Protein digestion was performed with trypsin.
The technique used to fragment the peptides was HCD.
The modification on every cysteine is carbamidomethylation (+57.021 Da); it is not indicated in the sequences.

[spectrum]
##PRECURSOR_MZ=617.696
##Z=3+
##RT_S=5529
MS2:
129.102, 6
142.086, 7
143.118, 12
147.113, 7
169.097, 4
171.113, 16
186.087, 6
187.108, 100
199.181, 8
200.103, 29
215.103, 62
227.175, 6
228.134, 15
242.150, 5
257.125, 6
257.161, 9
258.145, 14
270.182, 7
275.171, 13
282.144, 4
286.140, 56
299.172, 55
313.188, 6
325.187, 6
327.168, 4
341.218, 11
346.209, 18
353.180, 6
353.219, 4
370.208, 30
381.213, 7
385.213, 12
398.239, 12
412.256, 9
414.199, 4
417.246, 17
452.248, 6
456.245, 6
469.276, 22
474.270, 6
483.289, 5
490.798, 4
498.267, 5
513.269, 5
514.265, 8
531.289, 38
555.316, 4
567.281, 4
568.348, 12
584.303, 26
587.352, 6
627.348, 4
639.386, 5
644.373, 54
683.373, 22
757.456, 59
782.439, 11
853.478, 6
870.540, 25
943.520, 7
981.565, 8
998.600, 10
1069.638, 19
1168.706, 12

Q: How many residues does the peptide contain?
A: Peptide length = 18 residues.

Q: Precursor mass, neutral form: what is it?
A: It comes to 1850.066 Da, via (m/z − 1.00728) × 3.

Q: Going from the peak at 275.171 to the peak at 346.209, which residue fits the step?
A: The spacing comes out at 71.038. That corresponds to alanine (A), residue mass 71.037.

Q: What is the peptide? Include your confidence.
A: DVAVQAVVAQILLNAAQK
P(correct): 0.99

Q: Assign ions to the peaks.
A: a2 (187.11), b2 (215.10), y7 (757.46), b3 (286.14), int AVQ (299.17), y6 (644.37), y5 (531.29), int AVQA (370.21), int QA (200.10), b6 (584.30), y8 (870.54), b7 (683.37), y10 (1069.64), y3 (346.21), y4 (417.25), int VA (171.11), int VQ (228.13), a3 (258.15), y2 (275.17), int VA-CO (143.12), y11 (1168.71), int VAVQ (398.24), b4 (385.21), int LLN (341.22), b8 (782.44), y9 (998.60), int VAQI (412.26), y2-H2O (257.16), y9-NH3 (981.57), int IL-CO (199.18), y5-NH3 (514.27), y1 (147.11), int VAV (270.18), int NAA (257.13), int AQI (313.19), int NA (186.09), b9 (853.48), y1-H2O (129.10), int IL (227.18), int QI (242.15), b5 (513.27), b6-NH3 (567.28), y6-NH3 (627.35)

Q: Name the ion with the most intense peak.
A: Identity of m/z 187.108: a2 - the first 2 residues (DV), charge 1+, minus CO.

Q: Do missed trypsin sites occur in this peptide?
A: No.

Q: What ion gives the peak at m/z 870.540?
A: m/z 870.540 = y8; the last 8 residues (ILLNAAQK), charge 1+.

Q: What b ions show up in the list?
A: b2, b3, b4, b5, b6, b7, b8 and b9.